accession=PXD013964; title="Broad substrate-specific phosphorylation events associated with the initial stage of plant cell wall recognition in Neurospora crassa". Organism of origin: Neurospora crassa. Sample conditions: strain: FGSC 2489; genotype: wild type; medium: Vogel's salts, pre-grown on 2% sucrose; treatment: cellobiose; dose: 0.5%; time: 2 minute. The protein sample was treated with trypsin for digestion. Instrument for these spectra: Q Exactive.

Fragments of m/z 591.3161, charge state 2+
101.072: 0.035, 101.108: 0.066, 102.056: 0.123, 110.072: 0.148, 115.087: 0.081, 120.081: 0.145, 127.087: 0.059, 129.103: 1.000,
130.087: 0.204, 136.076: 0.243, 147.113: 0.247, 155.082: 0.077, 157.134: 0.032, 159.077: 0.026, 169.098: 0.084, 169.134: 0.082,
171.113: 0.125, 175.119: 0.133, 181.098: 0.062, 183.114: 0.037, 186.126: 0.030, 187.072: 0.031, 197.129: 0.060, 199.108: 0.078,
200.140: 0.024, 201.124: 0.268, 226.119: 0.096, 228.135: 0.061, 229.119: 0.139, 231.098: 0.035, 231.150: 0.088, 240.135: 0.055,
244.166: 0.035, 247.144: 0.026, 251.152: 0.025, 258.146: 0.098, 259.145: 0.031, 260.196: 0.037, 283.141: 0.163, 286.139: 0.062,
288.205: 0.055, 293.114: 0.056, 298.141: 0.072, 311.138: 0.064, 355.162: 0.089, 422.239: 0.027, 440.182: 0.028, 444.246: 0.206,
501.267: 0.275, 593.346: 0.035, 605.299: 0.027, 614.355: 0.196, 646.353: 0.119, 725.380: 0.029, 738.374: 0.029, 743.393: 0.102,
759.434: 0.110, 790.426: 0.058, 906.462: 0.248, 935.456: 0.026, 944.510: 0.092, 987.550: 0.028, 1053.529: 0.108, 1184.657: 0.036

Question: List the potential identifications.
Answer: KFYELGPAEK, 99%

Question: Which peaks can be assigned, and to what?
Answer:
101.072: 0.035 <?>, 101.108: 0.066 <a1>, 102.056: 0.123 <Imm-E>, 110.072: 0.148 <?>, 115.087: 0.081 <?>, 120.081: 0.145 <Imm-F>, 127.087: 0.059 <?>, 129.103: 1.000 <y1-H2O>,
130.087: 0.204 <y1-NH3>, 136.076: 0.243 <Imm-Y>, 147.113: 0.247 <y1>, 155.082: 0.077 <?>, 157.134: 0.032 <?>, 159.077: 0.026 <?>, 169.098: 0.084 <?>, 169.134: 0.082 <?>,
171.113: 0.125 <?>, 175.119: 0.133 <?>, 181.098: 0.062 <?>, 183.114: 0.037 <?>, 186.126: 0.030 <?>, 187.072: 0.031 <?>, 197.129: 0.060 <?>, 199.108: 0.078 <?>,
200.140: 0.024 <?>, 201.124: 0.268 <?>, 226.119: 0.096 <GPA internal>, 228.135: 0.061 <?>, 229.119: 0.139 <?>, 231.098: 0.035 <?>, 231.150: 0.088 <?>, 240.135: 0.055 <?>,
244.166: 0.035 <?>, 247.144: 0.026 <?>, 251.152: 0.025 <?>, 258.146: 0.098 <y2-H2O>, 259.145: 0.031 <b2-NH3>, 260.196: 0.037 <?>, 283.141: 0.163 <?>, 286.139: 0.062 <?>,
288.205: 0.055 <?>, 293.114: 0.056 <?>, 298.141: 0.072 <PAE internal>, 311.138: 0.064 <?>, 355.162: 0.089 <GPAE internal>, 422.239: 0.027 <?>, 440.182: 0.028 <FYE internal>, 444.246: 0.206 <y4>,
501.267: 0.275 <y5>, 593.346: 0.035 <?>, 605.299: 0.027 <?>, 614.355: 0.196 <y6>, 646.353: 0.119 <?>, 725.380: 0.029 <y7-H2O>, 738.374: 0.029 <b6>, 743.393: 0.102 <y7>,
759.434: 0.110 <?>, 790.426: 0.058 <?>, 906.462: 0.248 <b8>, 935.456: 0.026 <?>, 944.510: 0.092 <?>, 987.550: 0.028 <?>, 1053.529: 0.108 <y9>, 1184.657: 0.036 <?>

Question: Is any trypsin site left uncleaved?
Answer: Cleavage did not occur after K1; the total is 1.

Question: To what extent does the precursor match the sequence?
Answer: Since the calculated m/z is 591.3137, the error works out to +4.1 ppm.

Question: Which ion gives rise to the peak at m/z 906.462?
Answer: At m/z 906.462 the ion is b8, which denotes the first 8 residues (KFYELGPA), charge 1+.

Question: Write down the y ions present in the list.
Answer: y1, y4, y5, y6, y7 and y9.